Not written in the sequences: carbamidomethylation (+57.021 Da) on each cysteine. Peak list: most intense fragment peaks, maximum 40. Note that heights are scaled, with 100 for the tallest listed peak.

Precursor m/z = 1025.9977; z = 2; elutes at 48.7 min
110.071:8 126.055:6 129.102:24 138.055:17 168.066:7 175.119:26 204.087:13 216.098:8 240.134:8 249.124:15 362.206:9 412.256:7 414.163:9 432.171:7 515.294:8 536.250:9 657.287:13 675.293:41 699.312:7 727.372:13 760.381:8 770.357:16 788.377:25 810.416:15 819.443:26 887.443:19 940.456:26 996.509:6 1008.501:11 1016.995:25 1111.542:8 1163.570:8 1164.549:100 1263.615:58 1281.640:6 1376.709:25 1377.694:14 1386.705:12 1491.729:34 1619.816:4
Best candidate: SGASEKDIVHSGLAYTMER (almost certain)
Modifications: none
Molecular formula: C86H139N25O31S
Mass error: +0.9 ppm
Explained intensity: 71%
From protein: Glutamate dehydrogenase 1, mitochondrial (GLUD1, P00367)
Observed mass: 2049.981 Da
Residues whose order the peaks leave open: S1-A3, S4-E5, H10-S11, G12-L13, T16-E18
Peak annotations: y1 at 175.12; y4 at 536.25; y5 at 699.31; y6 at 770.36; y8 at 940.46; y10 at 1164.55; y11 at 1263.62; y12 at 1376.71; y13 at 1491.73; y14 at 1619.82; y14^2+ at 810.42; b3 at 216.10; b5 at 432.17; b7 at 675.29; b8 at 788.38; b9 at 887.44; b11 at 1111.54; b13 at 1281.64; b5-H2O at 414.16; b7-H2O at 657.29; a8 at 760.38; prec-H2O^2+ at 1017.00; immonium H at 110.07

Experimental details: The biological material was derived from Homo sapiens. Experimental condition: material: liver tissue; method: LC-MS/MS, Q Exactive HF. Fragmentation type: HCD.